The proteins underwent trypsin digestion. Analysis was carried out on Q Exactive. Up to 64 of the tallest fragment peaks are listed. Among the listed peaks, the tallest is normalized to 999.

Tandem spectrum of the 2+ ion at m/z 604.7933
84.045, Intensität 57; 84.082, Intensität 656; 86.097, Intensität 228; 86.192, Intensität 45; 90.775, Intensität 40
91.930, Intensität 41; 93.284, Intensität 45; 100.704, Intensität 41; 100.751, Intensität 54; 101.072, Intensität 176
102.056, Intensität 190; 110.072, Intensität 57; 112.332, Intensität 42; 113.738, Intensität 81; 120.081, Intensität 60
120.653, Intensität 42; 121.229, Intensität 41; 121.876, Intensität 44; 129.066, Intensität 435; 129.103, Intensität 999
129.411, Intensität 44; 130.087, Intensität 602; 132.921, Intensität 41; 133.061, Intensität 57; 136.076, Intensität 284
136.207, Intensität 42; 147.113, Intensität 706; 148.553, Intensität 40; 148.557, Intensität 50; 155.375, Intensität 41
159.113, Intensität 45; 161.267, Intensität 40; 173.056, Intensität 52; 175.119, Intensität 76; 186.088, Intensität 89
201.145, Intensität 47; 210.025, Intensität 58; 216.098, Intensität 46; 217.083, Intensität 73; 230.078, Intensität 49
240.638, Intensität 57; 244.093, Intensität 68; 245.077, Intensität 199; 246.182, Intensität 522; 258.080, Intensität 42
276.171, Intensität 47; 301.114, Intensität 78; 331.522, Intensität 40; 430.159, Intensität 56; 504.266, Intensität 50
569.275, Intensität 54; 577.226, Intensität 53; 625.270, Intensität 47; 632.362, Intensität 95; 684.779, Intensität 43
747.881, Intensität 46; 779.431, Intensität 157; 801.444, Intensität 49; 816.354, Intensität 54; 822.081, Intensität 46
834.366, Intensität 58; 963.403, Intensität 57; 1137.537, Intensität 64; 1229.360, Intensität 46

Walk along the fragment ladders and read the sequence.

The uncharged mass of the precursor at m/z 604.7933 (2+) is 1207.572 Da.

y ions read from the C-terminal end; the starting point is water plus a proton (19.018):
y1 147.113: +128.095 = K
y2 246.182: +99.069 = V
y4 504.266: +258.084 = a mass that would fit E + E
y5 632.362: +128.096 = K
y6 779.431: +147.069 = F
y 1137.537: +358.106 = a gap, not read here
Step from the final y ion to the whole peptide (MH+): 71.04 = A

Take a proton (1.007) as the start and read the b series from the N-terminus:
b 129.066: +128.059 = a mass that would fit Q, or A + G
b 186.088: +57.022 = G
b 301.114: +115.026 = D
b 430.159: +129.045 = E
b 577.226: +147.067 = F
b 834.366: +257.140 = a mass that would fit E + K, or R + T
b 963.403: +129.037 = E
Subtracting water and the last b ion from MH+: 227.17 = a mass that would fit K + V

Across the two ladders, b 129.066 to the complement of y 1137.537: 57.02 = G
Across the two ladders, b 834.366 to the complement of y 504.266: 129.05 = E

The peptide AGGDEFKEEVK is the match, with a theoretical mass of 1207.572 Da.

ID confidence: very high, 99%
Fragment annotation: 147.11 y1 +K | 246.18 y2 +V | 504.27 y4 +EE | 632.36 y5 +K | 779.43 y6 +F | 1137.54 y10 | 569.28 y10++ | 129.07 b2 +AG | 186.09 b3 +G | 301.11 b4 +D | 430.16 b5 +E | 577.23 b6 +F | 834.37 b8 +KE | 963.40 b9 +E | 129.10 y1-H2O | 130.09 y1-NH3 | 816.35 b8-H2O | 101.07 a2 | 173.06 int(GD) | 217.08 int(DE-CO) | 230.08 int(GGD) | 245.08 int(DE) | 276.17 int(FK) | 84.05 imm(E-H2O) | 84.08 imm(K-NH3) | 102.06 imm(E) | 120.08 imm(F)